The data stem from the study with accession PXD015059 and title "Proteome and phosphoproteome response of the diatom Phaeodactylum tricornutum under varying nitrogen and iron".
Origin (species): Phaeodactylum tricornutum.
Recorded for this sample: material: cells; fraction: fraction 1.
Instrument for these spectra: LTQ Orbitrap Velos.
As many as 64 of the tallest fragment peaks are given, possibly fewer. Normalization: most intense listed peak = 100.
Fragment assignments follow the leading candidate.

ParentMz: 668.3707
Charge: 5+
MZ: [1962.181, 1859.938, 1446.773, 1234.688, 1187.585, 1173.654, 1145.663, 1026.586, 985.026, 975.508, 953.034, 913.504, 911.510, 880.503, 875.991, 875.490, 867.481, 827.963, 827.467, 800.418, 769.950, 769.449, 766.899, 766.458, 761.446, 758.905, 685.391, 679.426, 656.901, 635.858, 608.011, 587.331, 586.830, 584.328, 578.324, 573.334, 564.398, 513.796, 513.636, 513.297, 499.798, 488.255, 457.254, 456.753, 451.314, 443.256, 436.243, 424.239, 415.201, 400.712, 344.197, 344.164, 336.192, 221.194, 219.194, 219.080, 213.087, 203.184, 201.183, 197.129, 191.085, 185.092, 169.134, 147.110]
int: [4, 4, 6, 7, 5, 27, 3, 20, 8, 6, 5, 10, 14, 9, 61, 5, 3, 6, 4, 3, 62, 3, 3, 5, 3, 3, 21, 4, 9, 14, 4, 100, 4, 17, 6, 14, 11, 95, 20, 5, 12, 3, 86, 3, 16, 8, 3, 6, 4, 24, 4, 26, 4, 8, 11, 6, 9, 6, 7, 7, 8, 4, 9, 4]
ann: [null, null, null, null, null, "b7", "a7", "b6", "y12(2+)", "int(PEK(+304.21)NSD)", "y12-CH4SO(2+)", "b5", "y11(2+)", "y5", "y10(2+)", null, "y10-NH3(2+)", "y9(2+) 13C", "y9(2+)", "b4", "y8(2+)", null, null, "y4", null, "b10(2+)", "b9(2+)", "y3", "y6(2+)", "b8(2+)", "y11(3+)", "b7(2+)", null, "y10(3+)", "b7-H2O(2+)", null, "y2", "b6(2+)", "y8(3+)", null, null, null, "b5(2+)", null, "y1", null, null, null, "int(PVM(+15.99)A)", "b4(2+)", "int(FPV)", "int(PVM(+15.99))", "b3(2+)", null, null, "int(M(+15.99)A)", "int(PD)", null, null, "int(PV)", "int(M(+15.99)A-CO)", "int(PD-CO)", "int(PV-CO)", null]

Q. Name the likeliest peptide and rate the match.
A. (+304.21)-THQELIFPVM(+15.99)APDPEK(+304.21)NSDIK(+304.21)
Probability: 0.99

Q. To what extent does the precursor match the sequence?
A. Theoretical m/z 668.3704; mass error +0.5 ppm.

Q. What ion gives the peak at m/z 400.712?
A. m/z 400.712 is assigned as b4(2+), that is, the first 4 residues (THQE), charge 2+.

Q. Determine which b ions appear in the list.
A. b3, b4, b5, b6, b7, b8, b9 and b10.

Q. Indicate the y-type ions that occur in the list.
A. y1, y2, y3, y4, y5, y6, y8, y9, y10, y11 and y12.